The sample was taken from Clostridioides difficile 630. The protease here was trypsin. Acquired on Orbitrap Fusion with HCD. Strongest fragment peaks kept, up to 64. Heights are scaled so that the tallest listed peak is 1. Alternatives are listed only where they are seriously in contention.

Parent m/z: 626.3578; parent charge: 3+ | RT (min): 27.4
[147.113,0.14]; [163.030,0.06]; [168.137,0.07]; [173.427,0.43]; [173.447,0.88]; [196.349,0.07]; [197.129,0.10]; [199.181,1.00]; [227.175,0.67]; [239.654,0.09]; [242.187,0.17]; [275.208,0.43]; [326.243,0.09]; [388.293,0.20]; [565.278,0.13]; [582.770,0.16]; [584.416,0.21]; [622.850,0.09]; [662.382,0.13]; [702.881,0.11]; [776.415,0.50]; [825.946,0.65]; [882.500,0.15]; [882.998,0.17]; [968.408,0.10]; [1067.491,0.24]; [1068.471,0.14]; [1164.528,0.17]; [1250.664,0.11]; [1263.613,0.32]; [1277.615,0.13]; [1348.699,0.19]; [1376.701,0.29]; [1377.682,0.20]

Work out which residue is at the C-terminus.
Lysine (K).

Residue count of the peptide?
The peptide is 16 residues long.

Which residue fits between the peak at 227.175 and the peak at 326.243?
A difference of 99.068 is observed; it matches valine (V), residue mass 99.068.

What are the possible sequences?
ILVFGARDYEEPVIKK
Chance of being right: 0.99

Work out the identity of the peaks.
- y1, 147.113
- int(PV), 197.129
- a2, 199.181
- b2, 227.175
- int(IK), 242.187
- y2, 275.208
- b3, 326.243
- y3, 388.293
- y5, 584.416
- y12++, 702.881
- y13++, 776.415
- y14++, 825.946

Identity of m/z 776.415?
The identity of the m/z 776.415 peak is y13++: the last 13 residues (FGARDYEEPVIKK), charge 2+.